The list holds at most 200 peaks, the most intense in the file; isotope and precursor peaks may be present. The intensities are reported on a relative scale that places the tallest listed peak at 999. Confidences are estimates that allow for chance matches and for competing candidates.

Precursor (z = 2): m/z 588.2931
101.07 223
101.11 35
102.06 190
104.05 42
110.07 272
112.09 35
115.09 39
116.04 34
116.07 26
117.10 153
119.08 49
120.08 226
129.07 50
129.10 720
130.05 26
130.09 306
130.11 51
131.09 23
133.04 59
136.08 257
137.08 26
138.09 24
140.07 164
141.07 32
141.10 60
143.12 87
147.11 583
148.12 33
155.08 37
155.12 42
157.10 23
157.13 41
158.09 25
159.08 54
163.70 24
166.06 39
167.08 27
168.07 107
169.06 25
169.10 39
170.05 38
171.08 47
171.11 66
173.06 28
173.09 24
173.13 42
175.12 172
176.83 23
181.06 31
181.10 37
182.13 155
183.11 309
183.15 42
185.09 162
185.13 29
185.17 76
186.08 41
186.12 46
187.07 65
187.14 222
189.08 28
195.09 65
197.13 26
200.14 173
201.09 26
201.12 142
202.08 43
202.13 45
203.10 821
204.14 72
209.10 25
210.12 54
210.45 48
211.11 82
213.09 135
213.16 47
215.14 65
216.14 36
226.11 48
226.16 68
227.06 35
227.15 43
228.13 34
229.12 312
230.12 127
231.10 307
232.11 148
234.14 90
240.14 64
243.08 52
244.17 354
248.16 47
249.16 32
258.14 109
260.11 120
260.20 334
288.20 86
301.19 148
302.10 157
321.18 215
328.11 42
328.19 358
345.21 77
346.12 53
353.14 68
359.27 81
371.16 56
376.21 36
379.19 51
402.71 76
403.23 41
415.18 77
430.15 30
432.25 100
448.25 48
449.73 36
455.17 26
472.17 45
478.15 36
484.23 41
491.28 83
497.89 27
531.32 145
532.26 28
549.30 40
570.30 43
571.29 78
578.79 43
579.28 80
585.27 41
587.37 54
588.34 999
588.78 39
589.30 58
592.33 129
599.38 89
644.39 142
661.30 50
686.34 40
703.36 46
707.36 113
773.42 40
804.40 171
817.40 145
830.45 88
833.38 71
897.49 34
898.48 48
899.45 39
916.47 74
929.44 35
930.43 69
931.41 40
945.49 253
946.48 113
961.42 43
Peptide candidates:
1. TEDGEIVSTPK 0.99
Modifications: none | Calculated mass: 1174.5717 Da | Mass error: -0.1 ppm | From protein: Nucleoporin 160 (Nup160, D3ZBL6) | Protein positions: 919-929 | Organism: Rattus norvegicus | Observed mass: 1174.572 Da | Residues the ladder does not order: T1-E2, G4-E5
Peaks accounted for:
101.11: K immonium
102.06: E immonium
129.10: y1-H2O
130.09: y1-NH3
130.11: y1-H2O M+1
147.11: y1
148.12: y1 M+1
203.10: a2
213.09: b2-H2O
231.10: b2
244.17: y2
302.10: int EDG
328.11: b3-H2O
328.19: y3-NH3
345.21: y3
346.12: b3
415.18: int DGEI
432.25: y4
531.32: y5
579.28: prec-H2O²⁺
644.39: y6
830.45: y8
945.49: y9

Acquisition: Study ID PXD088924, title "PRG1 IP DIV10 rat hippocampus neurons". In terms of species, the sample is from Rattus norvegicus. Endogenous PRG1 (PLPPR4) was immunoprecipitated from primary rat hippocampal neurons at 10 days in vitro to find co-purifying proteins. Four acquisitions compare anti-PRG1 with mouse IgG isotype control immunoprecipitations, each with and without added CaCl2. The sample: material: primary hippocampal neurons, immunoprecipitate; time: 10 days in vitro. Peptides were generated by digestion with trypsin. The experiment used Q Exactive HF-X as its mass spectrometer. Fragment peaks have been charge-reduced to 1+ wherever their charge could be determined.